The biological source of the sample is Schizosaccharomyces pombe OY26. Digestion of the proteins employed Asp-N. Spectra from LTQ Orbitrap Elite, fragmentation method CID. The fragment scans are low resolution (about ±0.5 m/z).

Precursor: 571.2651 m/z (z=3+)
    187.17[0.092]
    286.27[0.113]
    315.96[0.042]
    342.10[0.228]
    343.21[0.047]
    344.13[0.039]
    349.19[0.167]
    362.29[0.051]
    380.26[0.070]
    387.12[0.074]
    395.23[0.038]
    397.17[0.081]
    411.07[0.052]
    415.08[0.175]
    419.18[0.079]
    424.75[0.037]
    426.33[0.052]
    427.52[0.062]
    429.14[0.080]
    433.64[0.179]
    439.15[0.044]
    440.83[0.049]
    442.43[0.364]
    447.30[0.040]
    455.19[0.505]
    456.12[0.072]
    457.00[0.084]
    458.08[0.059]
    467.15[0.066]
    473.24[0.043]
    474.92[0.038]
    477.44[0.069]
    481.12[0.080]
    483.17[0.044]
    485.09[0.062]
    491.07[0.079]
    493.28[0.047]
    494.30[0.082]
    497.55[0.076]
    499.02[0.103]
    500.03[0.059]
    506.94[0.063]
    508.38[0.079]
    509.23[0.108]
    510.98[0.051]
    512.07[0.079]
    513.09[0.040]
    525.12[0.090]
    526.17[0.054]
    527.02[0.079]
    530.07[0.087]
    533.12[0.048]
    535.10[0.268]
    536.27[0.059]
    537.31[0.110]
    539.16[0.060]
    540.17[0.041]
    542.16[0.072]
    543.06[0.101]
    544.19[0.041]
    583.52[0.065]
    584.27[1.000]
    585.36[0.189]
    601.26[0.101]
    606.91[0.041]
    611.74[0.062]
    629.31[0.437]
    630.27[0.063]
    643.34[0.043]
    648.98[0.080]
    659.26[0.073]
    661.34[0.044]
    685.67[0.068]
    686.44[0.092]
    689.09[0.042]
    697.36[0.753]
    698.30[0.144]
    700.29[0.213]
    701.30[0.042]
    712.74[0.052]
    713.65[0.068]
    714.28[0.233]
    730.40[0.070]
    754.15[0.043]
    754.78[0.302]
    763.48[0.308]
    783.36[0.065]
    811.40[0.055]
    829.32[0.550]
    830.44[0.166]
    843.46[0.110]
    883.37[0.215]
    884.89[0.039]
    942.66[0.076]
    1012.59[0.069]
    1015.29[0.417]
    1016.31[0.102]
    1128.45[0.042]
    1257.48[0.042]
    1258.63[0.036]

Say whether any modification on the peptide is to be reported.
None.

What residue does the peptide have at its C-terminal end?
Glutamate [E].

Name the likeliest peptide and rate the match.
* DAVEDVAEWLEIHGE: 99%

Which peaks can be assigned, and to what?
584.27 -> y5; 697.36 -> y6; 829.32 -> b8; 455.19 -> y4; 629.31 -> b11(2+) or b6; 1015.29 -> b9; 442.43 -> y7(2+); 763.48 -> y13(2+); 754.78 -> b13(2+); 714.28 -> y12(2+); 342.10 -> y3; 883.37 -> y7; 700.29 -> b7; 585.36 -> y5 iso1; 415.08 -> b4 or b8(2+); 349.19 -> y6(2+); 830.44 -> b8 iso1; 698.30 -> y6 iso1; 1016.31 -> b9 iso1; 601.26 -> a6; 187.17 -> b2 or y2-18; 530.07 -> b5; 397.17 -> b4-18; 456.12 -> y4 iso1; 1257.48 -> b11; 701.30 -> b7 iso1; 1128.45 -> b10; 1258.63 -> b11 iso1

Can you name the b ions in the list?
b5, b7, b8, b9, b10, b11 and b13.

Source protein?
Endoplasmic reticulum chaperone BiP (bip1, P36604), residues 601 to 615.

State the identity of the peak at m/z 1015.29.
The signal at m/z 1015.29 is annotated b9: the first 9 residues (DAVEDVAEW), charge 1+.